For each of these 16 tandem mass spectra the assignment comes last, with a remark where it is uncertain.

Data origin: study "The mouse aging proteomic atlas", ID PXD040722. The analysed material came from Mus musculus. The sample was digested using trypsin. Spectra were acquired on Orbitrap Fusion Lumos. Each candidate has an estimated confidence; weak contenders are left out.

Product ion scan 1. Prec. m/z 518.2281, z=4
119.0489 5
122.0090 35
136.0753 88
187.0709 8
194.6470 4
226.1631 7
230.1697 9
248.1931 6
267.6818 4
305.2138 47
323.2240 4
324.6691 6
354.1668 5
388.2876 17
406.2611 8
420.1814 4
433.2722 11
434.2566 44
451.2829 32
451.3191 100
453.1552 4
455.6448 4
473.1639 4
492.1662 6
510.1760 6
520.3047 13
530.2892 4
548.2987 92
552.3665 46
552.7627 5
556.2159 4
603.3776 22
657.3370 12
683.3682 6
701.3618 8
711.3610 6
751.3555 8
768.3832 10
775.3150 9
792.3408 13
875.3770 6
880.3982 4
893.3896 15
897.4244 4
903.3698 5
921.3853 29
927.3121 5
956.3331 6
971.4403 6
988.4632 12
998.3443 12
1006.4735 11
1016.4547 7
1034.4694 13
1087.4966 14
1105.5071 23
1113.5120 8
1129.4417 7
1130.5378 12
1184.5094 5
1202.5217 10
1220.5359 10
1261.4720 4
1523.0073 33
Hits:
- [TMTpro]-ENYGELADC[Methylthio]C[Methylthio]TK[TMTpro] + an aluminium ion in place of three protons (+23.958 Da) (site open) 0.40
Identified fragments:
- immonium Y, 136.0753
- internal AD, 187.0709
- y1^2, 226.1631
- y2-18^2, 267.6818
- intact tag, 305.2138
- a1, 406.2611
- b1, 434.2566
- y1, 451.3191
- internal E[+23.9581]LAD, 453.1552
- a2, 520.3047
- b2-18, 530.2892
- b2, 548.2987
- y2, 552.3665
- a3, 683.3682
- y3, 701.3618
- b3, 711.3610
- b4-17, 751.3555
- b4, 768.3832
- a5, 893.3896
- b5-18, 903.3698
- b5, 921.3853
- a6, 1006.4735
- b6-18, 1016.4547
- b6, 1034.4694
- b7-18, 1087.4966
- b7, 1105.5071
- b8-18, 1202.5217
- b8, 1220.5359

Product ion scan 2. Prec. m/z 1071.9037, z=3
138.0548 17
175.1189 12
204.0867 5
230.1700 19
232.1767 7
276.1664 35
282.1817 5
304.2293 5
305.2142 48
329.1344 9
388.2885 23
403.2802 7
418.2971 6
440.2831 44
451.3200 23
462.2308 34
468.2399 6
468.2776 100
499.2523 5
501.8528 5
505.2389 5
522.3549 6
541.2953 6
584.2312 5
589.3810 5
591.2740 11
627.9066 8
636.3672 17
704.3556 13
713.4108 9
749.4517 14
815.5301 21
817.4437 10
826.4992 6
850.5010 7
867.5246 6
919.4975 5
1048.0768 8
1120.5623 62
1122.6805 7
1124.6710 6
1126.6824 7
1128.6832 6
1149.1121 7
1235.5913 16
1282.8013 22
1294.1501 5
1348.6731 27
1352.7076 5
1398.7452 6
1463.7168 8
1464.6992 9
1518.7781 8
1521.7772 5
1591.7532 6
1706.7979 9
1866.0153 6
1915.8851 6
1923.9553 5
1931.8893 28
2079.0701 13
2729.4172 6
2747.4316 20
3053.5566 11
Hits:
- [TMTpro]-YPALTK[TMTpro]PENQDIDW[Oxidation]TLLEGETR 0.75
Identified fragments:
- y1, 175.1189
- y2, 276.1664
- internal PAL, 282.1817
- intact tag, 305.2142
- a1, 440.2831
- y4, 462.2308
- b1, 468.2776
- internal PENQD, 584.2312
- y5, 591.2740
- b3, 636.3672
- y6, 704.3556
- b4, 749.4517
- internal PALTK[TMTpro], 815.5301
- y7, 817.4437
- b5, 850.5010
- y9, 1120.5623
- y10, 1235.5913
- b6, 1282.8013
- y11, 1348.6731
- y13, 1591.7532
- b11, 1866.0153
- y16, 1931.8893
- y21-17, 2729.4172

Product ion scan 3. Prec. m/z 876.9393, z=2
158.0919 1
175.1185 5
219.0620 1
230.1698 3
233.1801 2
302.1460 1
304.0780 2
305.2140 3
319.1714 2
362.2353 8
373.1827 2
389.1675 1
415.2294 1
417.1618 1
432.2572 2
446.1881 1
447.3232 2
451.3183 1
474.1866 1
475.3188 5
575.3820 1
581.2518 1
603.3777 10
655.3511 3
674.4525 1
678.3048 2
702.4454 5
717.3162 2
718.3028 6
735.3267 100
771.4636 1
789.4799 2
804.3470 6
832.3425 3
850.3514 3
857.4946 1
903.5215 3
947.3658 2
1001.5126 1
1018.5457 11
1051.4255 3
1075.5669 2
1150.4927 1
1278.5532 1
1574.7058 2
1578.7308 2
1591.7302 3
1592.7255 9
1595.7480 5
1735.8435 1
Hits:
- [+304.2071]-GIQVSNN[+0.9840]GPC[+45.9877]LGSR 0.90
Identified fragments:
- y1-17, 158.0919
- y1, 175.1185
- y3-17, 302.1460
- internal GPC[+45.9877], 304.0780
- intact tag, 305.2140
- y3, 319.1714
- b1, 362.2353
- y4-17, 415.2294
- y8-17^2, 417.1618
- y4, 432.2572
- a2, 447.3232
- y9-17^2, 474.1866
- b2, 475.3188
- a3, 575.3820
- y5, 581.2518
- b3, 603.3777
- a4, 674.4525
- y6, 678.3048
- b4, 702.4454
- y7-18, 717.3162
- y7-17, 718.3028
- y7, 735.3267
- b5-18, 771.4636
- b5, 789.4799
- y8-18, 832.3425
- y8, 850.3514
- b6, 903.5215
- y9-17, 947.3658
- b7-17, 1001.5126
- b7, 1018.5457
- y10, 1051.4255
- b8, 1075.5669
- y11, 1150.4927
- y12, 1278.5532

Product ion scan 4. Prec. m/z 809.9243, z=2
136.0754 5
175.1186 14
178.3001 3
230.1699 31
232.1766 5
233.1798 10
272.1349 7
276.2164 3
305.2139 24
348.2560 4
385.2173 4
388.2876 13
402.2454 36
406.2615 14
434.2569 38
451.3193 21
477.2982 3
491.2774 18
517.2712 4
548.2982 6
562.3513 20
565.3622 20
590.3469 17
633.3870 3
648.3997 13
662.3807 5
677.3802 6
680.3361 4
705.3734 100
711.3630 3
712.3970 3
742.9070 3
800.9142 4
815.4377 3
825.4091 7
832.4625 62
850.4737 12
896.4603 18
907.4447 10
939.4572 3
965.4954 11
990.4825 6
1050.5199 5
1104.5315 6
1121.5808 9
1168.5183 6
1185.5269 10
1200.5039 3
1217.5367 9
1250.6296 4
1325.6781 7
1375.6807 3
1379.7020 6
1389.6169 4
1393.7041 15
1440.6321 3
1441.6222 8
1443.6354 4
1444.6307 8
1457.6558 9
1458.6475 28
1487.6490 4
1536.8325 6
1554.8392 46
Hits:
- [TMTpro]-EGVDW[Oxidation]M[Oxidation]NK[TMTpro] 0.90
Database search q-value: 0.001
Identified fragments:
- intact tag, 305.2139
- a1, 406.2615
- b1, 434.2569
- y1, 451.3193
- b2, 491.2774
- a3, 562.3513
- y2, 565.3622
- b3, 590.3469
- y3-64, 648.3997
- a4, 677.3802
- b4, 705.3734
- y3, 712.3970
- p-18^2, 800.9142
- y4-64, 850.4737
- y4-18, 896.4603
- b5, 907.4447
- y5-64, 965.4954
- b6-64, 990.4825
- b7-64, 1104.5315
- b7, 1168.5183

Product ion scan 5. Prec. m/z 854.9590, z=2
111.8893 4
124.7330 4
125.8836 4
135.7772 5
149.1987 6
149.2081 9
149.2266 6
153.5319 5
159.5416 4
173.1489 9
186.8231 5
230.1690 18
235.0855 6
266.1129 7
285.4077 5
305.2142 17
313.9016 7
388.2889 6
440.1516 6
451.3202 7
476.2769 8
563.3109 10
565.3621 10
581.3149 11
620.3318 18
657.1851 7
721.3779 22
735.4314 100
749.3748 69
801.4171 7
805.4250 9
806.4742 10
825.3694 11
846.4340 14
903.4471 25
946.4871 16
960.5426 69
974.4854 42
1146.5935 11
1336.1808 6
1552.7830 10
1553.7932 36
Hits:
- [TMTpro]-GNSGEPGAP[Oxidation]GNK[TMTpro] 0.75
Identified fragments:
- intact tag, 305.2142
- y1, 451.3202
- b2, 476.2769
- b3, 563.3109
- y2, 565.3621
- b4, 620.3318
- a5, 721.3779
- y4, 735.4314
- b5, 749.3748
- y5, 806.4742
- b6, 846.4340
- b7, 903.4471
- a8, 946.4871
- y7, 960.5426
- b8, 974.4854

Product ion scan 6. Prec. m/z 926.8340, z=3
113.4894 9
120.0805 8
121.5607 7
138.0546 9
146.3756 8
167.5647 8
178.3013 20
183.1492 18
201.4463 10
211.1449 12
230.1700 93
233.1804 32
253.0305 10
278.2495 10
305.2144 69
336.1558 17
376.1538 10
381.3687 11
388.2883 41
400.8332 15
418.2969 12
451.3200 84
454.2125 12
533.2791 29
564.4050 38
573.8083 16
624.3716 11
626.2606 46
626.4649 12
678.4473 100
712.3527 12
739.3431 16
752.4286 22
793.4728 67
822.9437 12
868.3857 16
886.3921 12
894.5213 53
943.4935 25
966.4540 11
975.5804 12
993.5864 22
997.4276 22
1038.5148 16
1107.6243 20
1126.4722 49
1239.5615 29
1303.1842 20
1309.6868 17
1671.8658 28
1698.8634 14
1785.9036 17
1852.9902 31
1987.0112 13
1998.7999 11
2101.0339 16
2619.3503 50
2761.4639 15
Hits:
- [+304.2071]-C[+45.9877]GDLEEELK[+304.2071]NVTN[+0.9840]NLK[+304.2071] 0.90
Identified fragments:
- intact tag, 305.2144
- y1, 451.3200
- b1, 454.2125
- y2, 564.4050
- b3, 626.2606
- y3, 678.4473
- b4, 739.3431
- y4, 793.4728
- b5, 868.3857
- y5, 894.5213
- y6-18, 975.5804
- y6, 993.5864
- b6, 997.4276
- y7, 1107.6243
- b7, 1126.4722
- b8, 1239.5615
- b9, 1671.8658
- b10, 1785.9036
- b13, 2101.0339

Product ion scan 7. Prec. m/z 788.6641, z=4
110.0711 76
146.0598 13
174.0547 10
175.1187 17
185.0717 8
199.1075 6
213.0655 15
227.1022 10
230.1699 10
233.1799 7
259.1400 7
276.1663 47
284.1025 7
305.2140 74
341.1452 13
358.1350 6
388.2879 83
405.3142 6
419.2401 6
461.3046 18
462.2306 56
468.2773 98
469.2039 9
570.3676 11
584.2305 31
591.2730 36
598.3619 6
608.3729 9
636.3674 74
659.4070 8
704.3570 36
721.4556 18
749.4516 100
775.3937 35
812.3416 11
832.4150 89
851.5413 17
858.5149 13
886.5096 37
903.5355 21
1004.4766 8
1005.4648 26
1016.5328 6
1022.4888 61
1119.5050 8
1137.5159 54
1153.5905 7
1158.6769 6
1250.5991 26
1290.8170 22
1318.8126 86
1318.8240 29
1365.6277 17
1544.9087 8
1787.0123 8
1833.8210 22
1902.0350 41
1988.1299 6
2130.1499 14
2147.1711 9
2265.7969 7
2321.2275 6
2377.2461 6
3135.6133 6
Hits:
- [TMTpro]-YPALHK[TMTpro]PENQDIDW[Trp->Kynurenin]GALEGETR 0.90
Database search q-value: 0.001
Identified fragments:
- immonium H, 110.0711
- y1, 175.1187
- internal PE-28, 199.1075
- internal PE, 227.1022
- y2-17, 259.1400
- y2, 276.1663
- intact tag, 305.2140
- internal PEN, 341.1452
- internal NQD, 358.1350
- internal PALH, 419.2401
- y4, 462.2306
- b1, 468.2773
- internal PENQ, 469.2039
- internal HK[TMTpro], 570.3676
- internal PENQD, 584.2305
- y5, 591.2730
- a3, 608.3729
- b3, 636.3674
- internal K[TMTpro]PE, 659.4070
- y6, 704.3570
- a4, 721.4556
- b4, 749.4516
- y7, 775.3937
- y8, 832.4150
- internal PALHK[TMTpro], 851.5413
- a5, 858.5149
- b5, 886.5096
- y9-18, 1004.4766
- y9-17, 1005.4648
- y9, 1022.4888
- y10-18, 1119.5050
- y10, 1137.5159
- y11, 1250.5991
- a6, 1290.8170
- b6, 1318.8126
- y12, 1365.6277
- b8, 1544.9087
- b10, 1787.0123
- y16, 1833.8210
- b11, 1902.0350
- b13, 2130.1499
- b15, 2377.2461

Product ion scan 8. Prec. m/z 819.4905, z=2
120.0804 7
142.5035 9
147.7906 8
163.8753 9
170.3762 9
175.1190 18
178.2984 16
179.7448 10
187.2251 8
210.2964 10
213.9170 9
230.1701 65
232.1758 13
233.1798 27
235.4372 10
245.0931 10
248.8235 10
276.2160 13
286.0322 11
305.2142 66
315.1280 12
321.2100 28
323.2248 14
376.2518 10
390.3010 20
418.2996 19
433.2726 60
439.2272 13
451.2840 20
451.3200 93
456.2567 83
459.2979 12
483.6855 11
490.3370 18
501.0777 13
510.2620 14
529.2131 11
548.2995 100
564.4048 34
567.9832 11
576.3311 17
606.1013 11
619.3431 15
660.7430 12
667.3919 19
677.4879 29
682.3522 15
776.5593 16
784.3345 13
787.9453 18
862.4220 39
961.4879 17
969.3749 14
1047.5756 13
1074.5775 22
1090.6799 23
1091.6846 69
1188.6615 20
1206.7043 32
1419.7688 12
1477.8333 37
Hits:
- [TMTpro]-QN[Deamidated]AQDVLLK[TMTpro] 0.99
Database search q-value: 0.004
Identified fragments:
- intact tag, 305.2142
- internal N[Deamidated]AQ, 315.1280
- b1, 433.2726
- y1, 451.3200
- b2, 548.2995
- y2, 564.4048
- b3, 619.3431
- y3, 677.4879
- y4, 776.5593
- b5, 862.4220
- b6, 961.4879
- b7, 1074.5775
- y7, 1090.6799

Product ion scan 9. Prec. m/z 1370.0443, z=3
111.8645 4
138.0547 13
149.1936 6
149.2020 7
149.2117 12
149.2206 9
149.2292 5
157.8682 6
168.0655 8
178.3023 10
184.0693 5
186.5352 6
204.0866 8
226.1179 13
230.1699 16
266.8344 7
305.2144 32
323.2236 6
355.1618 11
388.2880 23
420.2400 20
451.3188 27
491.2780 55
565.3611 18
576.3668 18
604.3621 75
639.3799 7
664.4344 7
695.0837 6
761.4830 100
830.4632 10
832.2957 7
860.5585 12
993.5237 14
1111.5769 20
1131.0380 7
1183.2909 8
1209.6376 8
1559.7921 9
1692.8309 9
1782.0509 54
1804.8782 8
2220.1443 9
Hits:
- [+304.2071]-DALPEYSTFDVNMK[+304.2071]PVPQEAC[+45.9877]QEVPVNK[+304.2071] as its M+1 isotope 0.85
Identified fragments:
- internal PQ, 226.1179
- intact tag, 305.2144
- internal PQE, 355.1618
- b1, 420.2400
- y1, 451.3188
- b2, 491.2780
- y2, 565.3611
- a3, 576.3668
- b3, 604.3621
- y3, 664.4344
- y4, 761.4830
- b5, 830.4632
- y5, 860.5585
- b6, 993.5237
- b14, 2220.1443

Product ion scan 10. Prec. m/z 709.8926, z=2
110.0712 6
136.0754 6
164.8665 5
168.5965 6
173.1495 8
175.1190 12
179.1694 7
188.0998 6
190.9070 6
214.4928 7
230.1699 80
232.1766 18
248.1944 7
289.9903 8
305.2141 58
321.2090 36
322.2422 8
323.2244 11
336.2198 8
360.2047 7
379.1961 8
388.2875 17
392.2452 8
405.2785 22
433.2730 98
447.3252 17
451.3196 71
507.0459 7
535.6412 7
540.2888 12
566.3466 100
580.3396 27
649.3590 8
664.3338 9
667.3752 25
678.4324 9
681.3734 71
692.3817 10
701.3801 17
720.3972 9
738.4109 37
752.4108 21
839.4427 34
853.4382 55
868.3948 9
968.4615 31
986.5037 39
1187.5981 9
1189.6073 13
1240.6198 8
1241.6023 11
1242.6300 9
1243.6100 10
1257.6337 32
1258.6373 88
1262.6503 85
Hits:
- [TMTpro]-QFSAN[Deamidated]DK[TMTpro] 0.99
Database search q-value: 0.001
Identified fragments:
- intact tag, 305.2141
- a1, 405.2785
- b1, 433.2730
- y1, 451.3196
- y2, 566.3466
- b2, 580.3396
- b3-18, 649.3590
- b3, 667.3752
- y3, 681.3734
- p-17^2, 701.3801
- b4-18, 720.3972
- b4, 738.4109
- y4, 752.4108
- y5, 839.4427
- b5, 853.4382
- b6, 968.4615
- y6, 986.5037

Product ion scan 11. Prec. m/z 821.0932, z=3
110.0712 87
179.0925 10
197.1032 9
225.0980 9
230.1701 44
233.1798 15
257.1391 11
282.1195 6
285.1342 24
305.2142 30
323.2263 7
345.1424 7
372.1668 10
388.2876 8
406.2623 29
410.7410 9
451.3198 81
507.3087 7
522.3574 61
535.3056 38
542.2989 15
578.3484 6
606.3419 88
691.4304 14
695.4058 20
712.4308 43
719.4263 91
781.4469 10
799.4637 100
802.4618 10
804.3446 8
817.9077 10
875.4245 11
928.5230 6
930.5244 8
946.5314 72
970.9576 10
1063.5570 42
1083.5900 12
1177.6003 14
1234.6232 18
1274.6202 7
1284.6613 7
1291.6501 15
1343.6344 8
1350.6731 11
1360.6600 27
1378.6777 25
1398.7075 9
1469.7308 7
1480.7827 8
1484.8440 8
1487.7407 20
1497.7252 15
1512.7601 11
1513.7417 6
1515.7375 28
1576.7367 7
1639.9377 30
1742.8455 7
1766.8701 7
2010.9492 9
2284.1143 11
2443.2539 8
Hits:
- [TMTpro]-TEAITQDNGGSHFSW[Trp->Kynurenin]AK[TMTpro] 0.90
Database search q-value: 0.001
Identified fragments:
- immonium H, 110.0712
- internal SH-28, 197.1032
- internal SH, 225.0980
- internal HF-28, 257.1391
- internal GSH, 282.1195
- internal HF, 285.1342
- intact tag, 305.2142
- internal TQD, 345.1424
- internal SHF, 372.1668
- b1, 406.2623
- y1, 451.3198
- a2, 507.3087
- y2, 522.3574
- b2, 535.3056
- y6^2, 542.2989
- a3, 578.3484
- b3, 606.3419
- a4, 691.4304
- y3-17, 695.4058
- y3, 712.4308
- b4, 719.4263
- y4-18, 781.4469
- y4, 799.4637
- b5-18, 802.4618
- b14^2, 875.4245
- y5-18, 928.5230
- b6-18, 930.5244
- y5, 946.5314
- b7, 1063.5570
- y6, 1083.5900
- b8, 1177.6003
- b9, 1234.6232
- b10-17, 1274.6202
- y9, 1284.6613
- b10, 1291.6501
- b11-18, 1360.6600
- b11, 1378.6777
- y10, 1398.7075
- a12, 1487.7407
- b12-18, 1497.7252
- y11, 1513.7417
- b12, 1515.7375
- y13, 1742.8455
- b16, 2010.9492

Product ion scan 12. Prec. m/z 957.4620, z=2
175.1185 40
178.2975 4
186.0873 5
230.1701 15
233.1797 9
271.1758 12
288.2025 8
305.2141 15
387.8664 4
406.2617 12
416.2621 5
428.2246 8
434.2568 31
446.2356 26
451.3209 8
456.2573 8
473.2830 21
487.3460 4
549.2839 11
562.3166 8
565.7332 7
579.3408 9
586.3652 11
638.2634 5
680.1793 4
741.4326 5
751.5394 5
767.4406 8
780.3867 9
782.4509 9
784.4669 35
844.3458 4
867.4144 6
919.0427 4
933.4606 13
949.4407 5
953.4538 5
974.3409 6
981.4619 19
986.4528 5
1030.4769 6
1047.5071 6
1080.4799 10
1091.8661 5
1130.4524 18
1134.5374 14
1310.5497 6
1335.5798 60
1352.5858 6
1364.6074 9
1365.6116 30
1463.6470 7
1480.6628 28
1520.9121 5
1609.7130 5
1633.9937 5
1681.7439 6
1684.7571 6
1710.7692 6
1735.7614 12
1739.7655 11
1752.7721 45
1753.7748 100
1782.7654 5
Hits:
- [+304.2071]-EQW[+31.9898]SNC[+45.9877]PTIGQIR 0.40
Identified fragments:
- y1, 175.1185
- internal GQ, 186.0873
- y2-17, 271.1758
- y2, 288.2025
- intact tag, 305.2141
- a1, 406.2617
- y3, 416.2621
- b1, 434.2568
- y4-17, 456.2573
- y4, 473.2830
- b2, 562.3166
- y5, 586.3652
- y7-17, 767.4406
- b3, 780.3867
- y7, 784.4669
- b4, 867.4144
- y8, 933.4606
- b5, 981.4619
- y9-17, 1030.4769
- y9, 1047.5071
- b6, 1130.4524
- y10, 1134.5374
- b8-18, 1310.5497
- y11-17, 1335.5798
- y12-17, 1463.6470
- y12, 1480.6628

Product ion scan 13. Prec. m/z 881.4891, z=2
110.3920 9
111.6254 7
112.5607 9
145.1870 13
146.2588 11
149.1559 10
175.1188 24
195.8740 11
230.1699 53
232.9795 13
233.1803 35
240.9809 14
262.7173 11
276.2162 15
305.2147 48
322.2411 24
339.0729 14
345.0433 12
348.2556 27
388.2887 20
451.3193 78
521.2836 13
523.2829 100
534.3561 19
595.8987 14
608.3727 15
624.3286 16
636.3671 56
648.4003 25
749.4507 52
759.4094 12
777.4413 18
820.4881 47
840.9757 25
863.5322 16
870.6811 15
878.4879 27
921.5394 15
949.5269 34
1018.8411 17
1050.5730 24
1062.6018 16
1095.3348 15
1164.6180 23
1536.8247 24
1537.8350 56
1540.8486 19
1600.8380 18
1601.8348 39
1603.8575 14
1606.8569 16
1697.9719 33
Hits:
- [TMTpro]-W[Dioxidation]IIATENM[Oxidation]K[TMTpro] 0.90
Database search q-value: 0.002
Identified fragments:
- intact tag, 305.2147
- y1, 451.3193
- b1, 523.2829
- y2-64, 534.3561
- a2, 608.3727
- b2, 636.3671
- y3-64, 648.4003
- b3, 749.4507
- y4-64, 777.4413
- b4, 820.4881
- y5-64, 878.4879
- b5, 921.5394
- y6-64, 949.5269
- b6, 1050.5730
- b7, 1164.6180

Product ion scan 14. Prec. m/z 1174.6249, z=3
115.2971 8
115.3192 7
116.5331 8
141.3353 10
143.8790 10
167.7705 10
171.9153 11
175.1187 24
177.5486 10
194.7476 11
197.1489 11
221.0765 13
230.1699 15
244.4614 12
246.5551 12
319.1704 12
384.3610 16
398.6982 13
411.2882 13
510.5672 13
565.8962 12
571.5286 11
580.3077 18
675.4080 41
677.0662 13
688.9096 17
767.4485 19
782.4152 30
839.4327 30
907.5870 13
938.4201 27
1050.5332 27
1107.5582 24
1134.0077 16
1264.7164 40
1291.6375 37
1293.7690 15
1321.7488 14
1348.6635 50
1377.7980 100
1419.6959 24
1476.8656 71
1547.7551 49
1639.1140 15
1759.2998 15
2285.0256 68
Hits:
- [TMTpro]-GP[Oxidation]K[TMTpro]GENGIVGPTGSVGAAGPSGPNGPP[Oxidation]GPVGSR 0.35
Identified fragments:
- y1, 175.1187
- y3, 319.1704
- b10^2, 767.4485
- y8, 782.4152
- y9, 839.4327
- b3, 907.5870
- y11, 1050.5332
- y12, 1107.5582
- b7, 1264.7164
- y14, 1291.6375
- y15, 1348.6635
- b8, 1377.7980
- y16, 1419.6959
- b9, 1476.8656
- y18, 1547.7551

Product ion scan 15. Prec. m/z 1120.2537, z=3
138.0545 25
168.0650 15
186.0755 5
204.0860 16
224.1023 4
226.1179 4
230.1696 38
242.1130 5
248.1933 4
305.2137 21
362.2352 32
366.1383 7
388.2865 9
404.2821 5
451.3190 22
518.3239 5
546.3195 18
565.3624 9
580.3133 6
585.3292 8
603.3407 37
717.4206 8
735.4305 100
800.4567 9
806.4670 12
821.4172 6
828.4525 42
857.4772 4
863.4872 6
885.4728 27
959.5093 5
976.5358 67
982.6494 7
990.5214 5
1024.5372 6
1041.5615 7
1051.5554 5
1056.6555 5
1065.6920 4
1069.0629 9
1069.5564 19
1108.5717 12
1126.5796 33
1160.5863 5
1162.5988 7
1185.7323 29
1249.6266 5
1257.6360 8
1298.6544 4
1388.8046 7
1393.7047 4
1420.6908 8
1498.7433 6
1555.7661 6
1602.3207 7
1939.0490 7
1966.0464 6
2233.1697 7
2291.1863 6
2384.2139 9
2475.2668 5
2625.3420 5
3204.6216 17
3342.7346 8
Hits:
- [TMTpro]-GPSGPQGPSGPP[Oxidation]GP[Oxidation]K[TMTpro]GNSGEP[Oxidation]GAP[Oxidation]GNK[TMTpro] 0.65
Identified fragments:
- internal PSG-18, 224.1023
- internal PQ, 226.1179
- internal PSG, 242.1130
- intact tag, 305.2137
- b1, 362.2352
- y1, 451.3190
- a3, 518.3239
- b3, 546.3195
- y2, 565.3624
- b4-18, 585.3292
- b4, 603.3407
- y4-18, 717.4206
- y4, 735.4305
- a6, 800.4567
- y5, 806.4670
- b6, 828.4525
- a7, 857.4772
- y6, 863.4872
- b7, 885.4728
- y7-17, 959.5093
- y7, 976.5358
- a9, 1041.5615
- b9-18, 1051.5554
- b9, 1069.5564
- b10-18, 1108.5717
- b10, 1126.5796
- y9, 1162.5988
- y10, 1249.6266
- y21-17^2, 1257.6360
- b13, 1393.7047
- y12, 1420.6908
- b15, 1939.0490
- y14, 1966.0464
- y17, 2233.1697

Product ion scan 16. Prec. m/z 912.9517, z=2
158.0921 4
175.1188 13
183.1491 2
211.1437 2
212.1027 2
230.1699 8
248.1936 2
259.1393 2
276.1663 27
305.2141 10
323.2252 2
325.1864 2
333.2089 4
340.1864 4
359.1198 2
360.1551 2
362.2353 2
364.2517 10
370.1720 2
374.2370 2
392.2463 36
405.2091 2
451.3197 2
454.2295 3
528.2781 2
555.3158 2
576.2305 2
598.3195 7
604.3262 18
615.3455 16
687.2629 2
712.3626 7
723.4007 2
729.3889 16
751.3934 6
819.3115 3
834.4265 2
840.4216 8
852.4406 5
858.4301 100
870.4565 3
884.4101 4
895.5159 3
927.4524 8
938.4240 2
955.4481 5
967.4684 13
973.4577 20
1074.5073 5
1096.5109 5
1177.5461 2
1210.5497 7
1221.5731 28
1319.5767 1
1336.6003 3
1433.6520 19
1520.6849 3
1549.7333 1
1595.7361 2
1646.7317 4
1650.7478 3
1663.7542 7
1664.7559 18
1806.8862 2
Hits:
- [TMTpro]-SPDFTN[Deamidated]ENPLETR 0.99
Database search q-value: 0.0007
Identified fragments:
- y1-17, 158.0921
- y1, 175.1188
- internal PL-28, 183.1491
- internal PL, 211.1437
- internal NP, 212.1027
- y2-17, 259.1393
- y2, 276.1663
- intact tag, 305.2141
- internal NPL, 325.1864
- internal PLE, 340.1864
- internal N[Deamidated]EN, 359.1198
- internal PDF, 360.1551
- a1, 364.2517
- b1, 392.2463
- y3, 405.2091
- internal ENPL, 454.2295
- internal PDFTN[Deamidated], 576.2305
- y5-17, 598.3195
- b3, 604.3262
- y5, 615.3455
- y6-17, 712.3626
- a4, 723.4007
- y6, 729.3889
- b4, 751.3934
- b5-18, 834.4265
- y7-18, 840.4216
- b5, 852.4406
- y7, 858.4301
- y8-18, 955.4481
- b6, 967.4684
- y8, 973.4577
- y9, 1074.5073
- b7, 1096.5109
- b8, 1210.5497
- y10, 1221.5731
- y11-17, 1319.5767
- y11, 1336.6003
- y12, 1433.6520
- b11, 1549.7333